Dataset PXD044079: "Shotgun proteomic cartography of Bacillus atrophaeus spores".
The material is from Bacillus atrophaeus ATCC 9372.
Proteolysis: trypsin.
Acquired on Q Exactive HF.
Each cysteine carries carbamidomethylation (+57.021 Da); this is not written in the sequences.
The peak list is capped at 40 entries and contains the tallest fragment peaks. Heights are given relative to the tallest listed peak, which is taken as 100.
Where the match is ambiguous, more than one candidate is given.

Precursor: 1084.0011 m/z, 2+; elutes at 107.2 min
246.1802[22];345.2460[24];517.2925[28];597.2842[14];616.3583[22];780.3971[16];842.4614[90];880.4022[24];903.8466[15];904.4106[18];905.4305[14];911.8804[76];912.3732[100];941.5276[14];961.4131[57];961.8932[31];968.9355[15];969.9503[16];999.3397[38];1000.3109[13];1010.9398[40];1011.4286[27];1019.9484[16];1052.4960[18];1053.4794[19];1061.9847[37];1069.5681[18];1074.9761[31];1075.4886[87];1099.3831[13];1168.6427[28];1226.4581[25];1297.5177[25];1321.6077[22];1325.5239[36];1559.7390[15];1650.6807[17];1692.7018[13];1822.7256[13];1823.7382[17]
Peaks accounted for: 842.4614 y(8), 1075.4886 prec-NH3²⁺, 999.3397 b(8), 1325.5239 b(11), 1074.9761 prec-H2O²⁺, 1168.6427 y(11), 517.2925 y(5), 1226.4581 b(10), 345.2460 y(3), 1321.6077 y(12), 246.1802 y(2), 616.3583 y(6), 904.4106 y(16)²⁺, 1069.5681 y(10), 1650.6807 b(14), 1823.7382 b(16) isotope, 968.9355 y(17)²⁺, 597.2842 internal PEVGDV, 941.5276 y(9), 1822.7256 b(16)
Candidates, best first:
1. TEEMNQIDVQVPEVGDVVK, carrying a calcium ion in place of two protons (+37.947 Da) at an undetermined site (90%)
From protein: 30S ribosomal protein S1 (rpsA, A0ABN3ZBF6) | Location: 2-20